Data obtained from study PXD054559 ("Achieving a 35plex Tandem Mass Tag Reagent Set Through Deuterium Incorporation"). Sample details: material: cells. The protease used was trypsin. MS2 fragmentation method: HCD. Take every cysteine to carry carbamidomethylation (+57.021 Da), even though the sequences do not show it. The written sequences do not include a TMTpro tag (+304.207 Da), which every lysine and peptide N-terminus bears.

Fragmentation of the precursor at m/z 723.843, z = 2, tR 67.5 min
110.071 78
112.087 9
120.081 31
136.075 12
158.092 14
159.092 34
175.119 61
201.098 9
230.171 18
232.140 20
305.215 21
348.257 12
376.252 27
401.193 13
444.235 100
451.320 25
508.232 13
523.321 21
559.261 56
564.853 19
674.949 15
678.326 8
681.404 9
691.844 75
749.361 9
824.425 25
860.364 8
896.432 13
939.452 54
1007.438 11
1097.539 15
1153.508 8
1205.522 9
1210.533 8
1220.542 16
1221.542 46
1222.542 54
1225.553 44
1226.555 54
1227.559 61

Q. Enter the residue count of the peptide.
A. It contains 8 residues.

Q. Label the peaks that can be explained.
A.
* 175.119 = y1
* 508.232 = y3
* 376.252 = b1
* 523.321 = b2
* 824.425 = b4
* 939.452 = b5
* 158.092 = y1-NH3
* 444.235 = y3-CH4SO
* 559.261 = y4-CH4SO
* 860.364 = y6-CH4SO
* 1007.438 = y7-CH4SO
* 348.257 = a1
* 681.404 = a3
* 691.844 = precursor-CH4SO++
* 112.087 = immonium R-NH3
* 120.081 = immonium F
* 159.092 = immonium W
* 305.215 = intact tag

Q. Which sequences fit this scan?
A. AFWDDWM[Oxidation]R (near certain)

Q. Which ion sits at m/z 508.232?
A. m/z 508.232 is y3: the last 3 residues (WMR), charge 1+.

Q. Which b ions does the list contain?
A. b1, b2, b4 and b5.